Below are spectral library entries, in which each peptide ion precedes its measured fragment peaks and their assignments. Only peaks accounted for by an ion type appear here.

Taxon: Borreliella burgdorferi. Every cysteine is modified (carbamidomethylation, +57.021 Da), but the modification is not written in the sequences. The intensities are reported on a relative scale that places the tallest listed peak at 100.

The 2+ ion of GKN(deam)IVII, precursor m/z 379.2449
-----
peak 72.081 3 <imm(V)>
peak 84.081 10 <imm(K-NH3)>
peak 86.097 100 <imm(L/I)>
peak 132.102 4 <y1>
peak 186.124 12 <b2>
peak 199.108 2 <b4-NH3++>
peak 227.176 2 <y2-H2O>
peak 244.130 1 <KN(deam) internal>
peak 283.141 6 <b3-H2O>
peak 301.151 11 <b3>
peak 328.186 1 <N(deam)IV internal>
peak 396.225 3 <b4-H2O>
peak 414.236 12 <b4>
peak 485.309 5 <a5>
peak 513.304 12 <b5>
peak 598.393 1 <a6>
peak 626.389 2 <b6>
-----
ID confidence: almost certain